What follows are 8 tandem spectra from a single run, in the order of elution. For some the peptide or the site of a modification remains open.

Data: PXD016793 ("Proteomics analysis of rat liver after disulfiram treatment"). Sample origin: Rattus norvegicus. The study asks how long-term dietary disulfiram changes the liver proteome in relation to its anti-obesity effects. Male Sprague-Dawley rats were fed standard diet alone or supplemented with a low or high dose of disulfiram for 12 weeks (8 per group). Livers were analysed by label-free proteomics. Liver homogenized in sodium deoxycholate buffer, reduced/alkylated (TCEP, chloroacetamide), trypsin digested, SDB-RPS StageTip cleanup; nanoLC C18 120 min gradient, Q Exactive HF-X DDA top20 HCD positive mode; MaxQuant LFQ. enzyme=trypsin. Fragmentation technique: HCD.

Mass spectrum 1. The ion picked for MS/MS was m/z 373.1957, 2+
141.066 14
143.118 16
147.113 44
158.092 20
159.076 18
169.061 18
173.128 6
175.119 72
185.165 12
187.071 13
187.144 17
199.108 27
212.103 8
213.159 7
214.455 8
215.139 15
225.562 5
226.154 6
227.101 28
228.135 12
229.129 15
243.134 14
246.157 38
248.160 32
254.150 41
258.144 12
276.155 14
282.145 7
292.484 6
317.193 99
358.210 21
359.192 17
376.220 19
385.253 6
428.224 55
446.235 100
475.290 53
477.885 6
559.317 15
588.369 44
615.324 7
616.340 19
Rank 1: EGLEAAR
Confidence: high, 95%
Calculated mass: 744.3766 Da | Precursor neutral mass: 744.377 Da
Fragment ions: 158.092 y1-NH3; 159.076 a2; 169.061 b2-H2O; 175.119 y1; 187.071 b2; 215.139 int. LE-CO; 229.129 y2-NH3; 243.134 int. LE; 246.157 y2; 282.145 b3-H2O; 317.193 y3; 428.224 y4-H2O; 446.235 y4; 559.317 y5; 616.340 y6

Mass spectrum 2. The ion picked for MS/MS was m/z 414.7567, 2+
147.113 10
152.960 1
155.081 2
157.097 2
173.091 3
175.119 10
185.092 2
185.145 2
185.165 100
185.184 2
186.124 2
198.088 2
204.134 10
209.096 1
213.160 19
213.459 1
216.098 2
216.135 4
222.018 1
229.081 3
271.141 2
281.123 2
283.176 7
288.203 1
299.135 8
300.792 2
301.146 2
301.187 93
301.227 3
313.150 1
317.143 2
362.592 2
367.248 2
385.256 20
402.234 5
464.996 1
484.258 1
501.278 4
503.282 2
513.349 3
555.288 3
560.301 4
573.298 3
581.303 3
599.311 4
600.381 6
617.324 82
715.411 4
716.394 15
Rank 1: unassigned
Precursor neutral mass: 827.499 Da
Part of the spectrum fits: LVGGTTPGK, 2+, precursor 415.24. Ions: 147.113 y1; 204.134 y2; 213.160 b2; 301.187 y3; 402.234 y4; 503.282 y5; 560.301 y6; 617.324 y7; 716.394 y8

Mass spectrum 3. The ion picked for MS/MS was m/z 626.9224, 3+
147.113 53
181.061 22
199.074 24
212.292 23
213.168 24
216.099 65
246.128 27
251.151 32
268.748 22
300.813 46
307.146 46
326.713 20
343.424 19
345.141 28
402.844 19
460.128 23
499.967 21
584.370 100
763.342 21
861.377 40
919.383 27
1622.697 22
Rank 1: TNEC[Carbamidomethyl]LDNNGGC[Carbamidomethyl]SHIC[Carbamidomethyl]K
Confidence: high, 90%
Calculated mass: 1877.7455 Da | Source protein: Low-density lipoprotein receptor (Ldlr, P35952) | Residues: 316-331 | Precursor neutral mass: 1877.745 Da
Fragment ions: 147.113 y1; 199.074 b2-NH3; 216.099 b2; 307.146 y2; 345.141 b3; 861.377 y7

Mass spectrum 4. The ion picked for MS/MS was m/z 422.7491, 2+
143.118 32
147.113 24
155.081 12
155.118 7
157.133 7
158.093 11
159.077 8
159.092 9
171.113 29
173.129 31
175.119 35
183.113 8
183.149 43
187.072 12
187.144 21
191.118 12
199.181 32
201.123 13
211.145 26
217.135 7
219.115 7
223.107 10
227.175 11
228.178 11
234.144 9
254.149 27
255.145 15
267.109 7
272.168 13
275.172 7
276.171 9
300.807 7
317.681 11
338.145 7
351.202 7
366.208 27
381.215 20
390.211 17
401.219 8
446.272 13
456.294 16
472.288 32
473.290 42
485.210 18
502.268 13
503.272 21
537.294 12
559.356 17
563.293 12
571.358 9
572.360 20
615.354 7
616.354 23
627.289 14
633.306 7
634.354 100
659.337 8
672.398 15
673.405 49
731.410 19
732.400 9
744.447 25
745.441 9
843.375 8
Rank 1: IPPGVFSK
Confidence: high, 85%
Other contenders: something else (very low, 15%)
Calculated mass: 843.4854 Da | Source protein: Prolargin (Prelp, Q9EQP5) | Residues: 181-188 | Precursor neutral mass: 843.484 Da
Fragment ions: 147.113 y1; 183.149 a2; 211.145 b2; 234.144 y2; 254.149 int. PGV; 317.681 y6²⁺; 351.202 int. PPGV; 366.208 y7²⁺; 381.215 y3; 401.219 int. PGVF; 446.272 b5-H2O; 537.294 y5; 616.354 y6-H2O; 634.354 y6; 731.410 y7

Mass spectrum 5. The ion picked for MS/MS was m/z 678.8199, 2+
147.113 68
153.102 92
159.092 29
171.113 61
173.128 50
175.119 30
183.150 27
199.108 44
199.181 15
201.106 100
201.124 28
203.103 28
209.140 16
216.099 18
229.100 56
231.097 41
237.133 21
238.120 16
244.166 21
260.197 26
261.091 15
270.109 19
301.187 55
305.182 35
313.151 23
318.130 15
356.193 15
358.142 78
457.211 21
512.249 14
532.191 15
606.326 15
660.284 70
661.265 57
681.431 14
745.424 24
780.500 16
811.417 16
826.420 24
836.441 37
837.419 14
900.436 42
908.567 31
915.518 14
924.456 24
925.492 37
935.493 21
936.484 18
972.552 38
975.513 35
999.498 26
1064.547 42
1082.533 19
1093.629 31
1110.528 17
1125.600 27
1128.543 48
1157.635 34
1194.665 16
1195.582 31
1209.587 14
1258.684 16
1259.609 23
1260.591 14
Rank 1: unassigned
Precursor neutral mass: 1355.625 Da

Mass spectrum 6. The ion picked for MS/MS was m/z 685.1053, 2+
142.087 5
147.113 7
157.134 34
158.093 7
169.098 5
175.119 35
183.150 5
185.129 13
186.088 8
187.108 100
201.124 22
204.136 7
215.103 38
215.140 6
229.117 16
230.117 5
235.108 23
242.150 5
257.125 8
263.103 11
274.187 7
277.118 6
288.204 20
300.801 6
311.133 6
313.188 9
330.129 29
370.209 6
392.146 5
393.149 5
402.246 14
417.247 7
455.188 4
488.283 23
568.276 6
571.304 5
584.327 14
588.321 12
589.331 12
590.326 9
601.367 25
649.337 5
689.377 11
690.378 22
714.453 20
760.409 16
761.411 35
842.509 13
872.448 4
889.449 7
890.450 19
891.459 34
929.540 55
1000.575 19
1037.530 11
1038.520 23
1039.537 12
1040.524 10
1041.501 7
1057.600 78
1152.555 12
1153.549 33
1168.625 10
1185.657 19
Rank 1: none found
Precursor neutral mass: 1368.196 Da
Part of the spectrum fits: ALQGASQIIAEIR, 2+, precursor 685.39. Ions: 175.119 y1; 185.129 b2; 288.204 y2; 313.188 b3; 370.209 b4; 417.247 y3; 488.283 y4; 601.367 y5; 714.453 y6; 842.509 y7; 929.540 y8; 1000.575 y9; 1057.600 y10; 1185.657 y11

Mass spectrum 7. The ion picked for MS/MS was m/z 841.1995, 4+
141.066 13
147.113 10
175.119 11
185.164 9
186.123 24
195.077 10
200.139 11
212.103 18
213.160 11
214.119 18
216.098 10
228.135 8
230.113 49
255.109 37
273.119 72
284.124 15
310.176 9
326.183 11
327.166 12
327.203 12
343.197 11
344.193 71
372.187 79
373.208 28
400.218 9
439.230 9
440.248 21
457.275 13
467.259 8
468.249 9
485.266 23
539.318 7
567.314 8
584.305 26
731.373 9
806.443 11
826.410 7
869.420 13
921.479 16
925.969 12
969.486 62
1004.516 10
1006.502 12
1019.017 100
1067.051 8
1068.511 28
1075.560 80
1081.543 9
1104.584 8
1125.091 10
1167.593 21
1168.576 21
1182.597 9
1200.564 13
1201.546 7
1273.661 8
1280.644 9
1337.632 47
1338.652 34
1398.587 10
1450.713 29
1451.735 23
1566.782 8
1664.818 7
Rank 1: none found
Precursor neutral mass: 3360.769 Da

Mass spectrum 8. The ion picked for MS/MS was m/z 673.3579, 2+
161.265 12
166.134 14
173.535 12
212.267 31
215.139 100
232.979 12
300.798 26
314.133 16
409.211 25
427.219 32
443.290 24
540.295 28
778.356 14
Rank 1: HLASRSRESFR
Confidence: low, 50%
Other contenders: something else (low, 50%)
Precursor neutral mass: 1344.701 Da
Fragment ions: 409.211 b4